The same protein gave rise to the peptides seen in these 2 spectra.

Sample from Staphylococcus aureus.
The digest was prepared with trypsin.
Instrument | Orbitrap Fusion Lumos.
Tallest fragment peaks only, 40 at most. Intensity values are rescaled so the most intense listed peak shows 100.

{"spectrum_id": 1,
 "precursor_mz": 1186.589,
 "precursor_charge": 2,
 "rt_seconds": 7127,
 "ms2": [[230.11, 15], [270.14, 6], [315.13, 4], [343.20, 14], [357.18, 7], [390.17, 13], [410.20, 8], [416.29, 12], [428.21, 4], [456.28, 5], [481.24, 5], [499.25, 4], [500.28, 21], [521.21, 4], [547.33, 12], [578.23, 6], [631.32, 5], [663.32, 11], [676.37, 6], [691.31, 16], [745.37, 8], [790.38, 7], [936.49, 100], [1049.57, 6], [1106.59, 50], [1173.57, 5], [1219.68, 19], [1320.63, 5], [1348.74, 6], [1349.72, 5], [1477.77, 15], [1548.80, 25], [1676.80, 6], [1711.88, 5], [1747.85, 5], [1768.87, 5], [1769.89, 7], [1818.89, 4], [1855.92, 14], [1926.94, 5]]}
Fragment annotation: y4 416.29, y5 547.33, y6 676.37, y8 936.49, y9 1049.57, y10 1106.59, y11 1219.68, y12 1348.74, y13 1477.77, y14 1548.80, y15 1711.88, y16 1768.87, y17 1855.92, y18 1926.94, b3-H2O 270.14, b4-H2O 357.18, b5-H2O 428.21, b6-H2O 499.25, int SAA 230.11, int LSAA 343.20, int PYE 390.17, int PYEMG 578.23, int PYEMGL 691.31
Proposed sequence: SSLSAASGYAEEIGLPYEMGLVK
ID confidence: high

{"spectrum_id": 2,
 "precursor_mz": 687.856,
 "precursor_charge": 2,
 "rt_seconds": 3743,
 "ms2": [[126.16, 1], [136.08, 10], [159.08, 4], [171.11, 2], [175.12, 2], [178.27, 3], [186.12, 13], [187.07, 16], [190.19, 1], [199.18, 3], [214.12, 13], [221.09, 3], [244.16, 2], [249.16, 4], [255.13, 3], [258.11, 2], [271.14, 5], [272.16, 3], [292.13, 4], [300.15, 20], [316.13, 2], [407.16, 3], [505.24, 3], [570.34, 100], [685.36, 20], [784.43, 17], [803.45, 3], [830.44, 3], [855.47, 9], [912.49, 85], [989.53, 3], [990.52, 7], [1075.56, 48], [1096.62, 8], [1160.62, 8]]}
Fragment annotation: y1 175.12, y5 570.34, y6 685.36, y7 784.43, y8 855.47, y9 912.49, y10 1075.56, b2 187.07, b3 300.15, a2 159.08, a3 272.16, int AV 171.11, int YG 221.09, int YGA 292.13, imm Y 136.08
Proposed sequence: DALYGAVDPNAIR
ID confidence: high

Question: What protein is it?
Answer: Amidophosphoribosyltransferase (purF, P65831).

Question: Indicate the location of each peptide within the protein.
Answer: DALYGAVDPNAIR (176-188), SSLSAASGYAEEIGLPYEMGLVK (294-316).

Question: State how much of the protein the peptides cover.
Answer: 36 of 494 amino acid residues (7%).